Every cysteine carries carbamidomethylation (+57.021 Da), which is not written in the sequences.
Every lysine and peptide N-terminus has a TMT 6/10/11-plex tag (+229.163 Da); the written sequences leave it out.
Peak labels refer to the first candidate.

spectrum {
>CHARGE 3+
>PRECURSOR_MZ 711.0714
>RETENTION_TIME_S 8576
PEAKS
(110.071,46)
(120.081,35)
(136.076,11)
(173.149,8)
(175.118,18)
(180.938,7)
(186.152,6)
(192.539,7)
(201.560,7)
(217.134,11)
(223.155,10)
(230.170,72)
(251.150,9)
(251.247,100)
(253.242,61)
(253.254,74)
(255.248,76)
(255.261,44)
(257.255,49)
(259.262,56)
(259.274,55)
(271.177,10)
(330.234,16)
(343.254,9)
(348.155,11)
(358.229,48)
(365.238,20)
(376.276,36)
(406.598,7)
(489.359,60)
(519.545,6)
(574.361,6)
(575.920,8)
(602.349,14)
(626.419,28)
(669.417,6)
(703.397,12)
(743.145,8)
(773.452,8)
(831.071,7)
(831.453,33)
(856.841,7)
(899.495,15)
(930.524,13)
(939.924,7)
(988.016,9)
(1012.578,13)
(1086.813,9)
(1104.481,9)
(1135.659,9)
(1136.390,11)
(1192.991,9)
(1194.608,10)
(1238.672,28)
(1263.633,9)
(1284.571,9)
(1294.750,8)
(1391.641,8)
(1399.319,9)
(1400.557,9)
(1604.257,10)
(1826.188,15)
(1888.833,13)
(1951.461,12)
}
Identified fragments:
376.276 → y1 +K
489.359 → y2 +L
626.419 → y3 +H
358.229 → b1 +Q
602.349 → b3 +PF
703.397 → b4 +T
831.453 → b5 +Q
930.524 → b6 +V
330.234 → a1
110.071 → Imm-H
120.081 → Imm-F
230.170 → tag ion
Top candidate: QPFTQVAFDEIHLK [0.99]
PTMs: only the fixed ones
Mass error: +2.1 ppm
Share of listed intensity explained: 30%
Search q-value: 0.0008
Precursor neutral mass: 2130.192 Da

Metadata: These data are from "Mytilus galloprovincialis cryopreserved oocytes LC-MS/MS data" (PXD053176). The sample originates from Mytilus galloprovincialis. Sample details: material: oocytes; multiplexed conditions: seawater control, DMSO 1.5 M, ethylene glycol 1.5 M, each cryoprotectant with flash freezing or monitored slow freezing; fraction: 6. Protease: trypsin. What were the spectra measured on? LTQ Orbitrap Elite.